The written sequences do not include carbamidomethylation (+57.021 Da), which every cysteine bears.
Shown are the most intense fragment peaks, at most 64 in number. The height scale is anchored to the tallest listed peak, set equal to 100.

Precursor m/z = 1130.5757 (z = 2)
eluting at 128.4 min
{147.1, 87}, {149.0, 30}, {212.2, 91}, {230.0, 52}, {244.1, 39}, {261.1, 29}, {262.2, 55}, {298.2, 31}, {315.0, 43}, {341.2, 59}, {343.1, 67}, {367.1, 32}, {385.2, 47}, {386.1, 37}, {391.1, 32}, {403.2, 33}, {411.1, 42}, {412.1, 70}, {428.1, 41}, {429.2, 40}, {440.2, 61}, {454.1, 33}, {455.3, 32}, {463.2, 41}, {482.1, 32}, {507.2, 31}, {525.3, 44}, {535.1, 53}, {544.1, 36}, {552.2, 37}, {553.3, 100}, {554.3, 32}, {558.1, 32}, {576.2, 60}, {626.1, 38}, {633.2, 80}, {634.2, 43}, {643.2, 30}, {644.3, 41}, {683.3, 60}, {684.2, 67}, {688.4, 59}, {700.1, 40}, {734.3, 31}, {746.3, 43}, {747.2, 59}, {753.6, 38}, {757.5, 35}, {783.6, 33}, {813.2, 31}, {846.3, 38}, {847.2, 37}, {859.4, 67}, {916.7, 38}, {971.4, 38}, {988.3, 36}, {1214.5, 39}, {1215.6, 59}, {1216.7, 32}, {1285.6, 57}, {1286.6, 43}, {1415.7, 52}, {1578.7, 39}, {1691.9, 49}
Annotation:
b3 230.0
y2 262.2
b4 343.1
y3 391.1
b6-NH3 553.3
b6-NH3 iso1 554.3
y6 633.2
y6 iso1 634.2
y12^2 643.2
b7 683.3
y7 746.3
b8 846.3
y8 859.4
y9 988.3
y11 1214.5
y12 1285.6
y12 iso1 1286.6
Interpretation: ASALLNLYEAPEELLANGESR
Estimated confidence: confident
Modifications: none | Formula: C98H158N26O35 | Monoisotopic mass: 2259.1383 Da | Mass error: -0.6 ppm | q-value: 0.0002 | Precursor neutral mass: 2259.137 Da | Residues whose order the peaks leave open: A1-A3, L5-L7, P11-E12, A16-G18, S20-R21

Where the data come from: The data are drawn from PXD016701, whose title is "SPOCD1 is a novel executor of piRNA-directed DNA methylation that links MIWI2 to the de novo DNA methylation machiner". Species: Mus musculus. Protease used: trypsin. Data were collected with HCD fragmentation on Orbitrap Fusion Lumos. Low-resolution MS/MS; allow 0.5 m/z on fragment masses.